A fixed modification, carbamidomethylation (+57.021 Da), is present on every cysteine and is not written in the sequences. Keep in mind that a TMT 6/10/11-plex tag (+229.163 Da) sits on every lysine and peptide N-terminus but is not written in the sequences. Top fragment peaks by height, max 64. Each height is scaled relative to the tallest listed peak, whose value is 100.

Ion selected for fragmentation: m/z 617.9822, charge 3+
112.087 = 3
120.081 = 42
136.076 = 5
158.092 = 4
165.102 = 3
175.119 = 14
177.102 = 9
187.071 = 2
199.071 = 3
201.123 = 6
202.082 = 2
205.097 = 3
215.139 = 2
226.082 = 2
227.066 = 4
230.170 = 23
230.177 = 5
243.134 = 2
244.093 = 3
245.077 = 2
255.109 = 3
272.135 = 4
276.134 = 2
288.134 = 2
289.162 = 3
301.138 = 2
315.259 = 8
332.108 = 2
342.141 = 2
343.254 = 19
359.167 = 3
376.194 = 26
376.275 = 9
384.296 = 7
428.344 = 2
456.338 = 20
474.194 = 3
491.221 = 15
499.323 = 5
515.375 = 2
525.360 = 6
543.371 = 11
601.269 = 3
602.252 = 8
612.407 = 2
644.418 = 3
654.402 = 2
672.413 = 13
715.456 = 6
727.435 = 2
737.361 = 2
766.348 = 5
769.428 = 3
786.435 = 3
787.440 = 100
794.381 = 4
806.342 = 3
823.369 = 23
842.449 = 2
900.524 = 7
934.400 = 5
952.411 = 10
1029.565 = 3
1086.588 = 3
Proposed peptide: LLSEDIEGFQDSNR, 99%
Monoisotopic mass: 1850.9213 Da | Error: +1.9 ppm | Share of listed intensity explained: 87% | Bond coverage: 12 of 13 | Source protein: Hephaestin (HEPH, Q9BQS7) | Measured neutral mass: 1850.925 Da | Residues the ladder does not order: F9-Q10
Marked peaks: 112.087: imm R-17, 120.081: imm F, 158.092: y1-17, 175.119: y1, 177.102: GF-28 internal, 187.071: EG internal, 201.123: LS internal, 202.082: SN internal, 205.097: GF internal, 215.139: IE-28 internal, 227.066: ED-18 internal, 230.170: intact tag, 243.134: IE internal, 244.093: QD internal, 245.077: ED internal, 272.135: y2-17, 276.134: FQ internal, 289.162: y2, 301.138: y5-18^2, 315.259: a1, 332.108: SED internal, 343.254: b1, 359.167: y3-17, 376.194: y3, 428.344: a2, 456.338: b2, 474.194: y4-17, 491.221: y4, 515.375: a3, 525.360: b3-18, 543.371: b3, 601.269: y5-18, 602.252: y5-17, 644.418: a4, 654.402: b4-18, 672.413: b4, 766.348: y6, 769.428: b5-18, 787.440: b5, 806.342: y7-17, 823.369: y7, 900.524: b6, 934.400: y8-18, 952.411: y8, 1029.565: b7, 1086.588: b8

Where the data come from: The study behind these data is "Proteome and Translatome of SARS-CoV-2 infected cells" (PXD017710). Origin (species): Homo sapiens. Experimental condition: run type: fraction series; material: cells; fraction: 2. Protein digestion was performed with trypsin. Mass spectrometer: Q Exactive HF. Fragmentation method: HCD.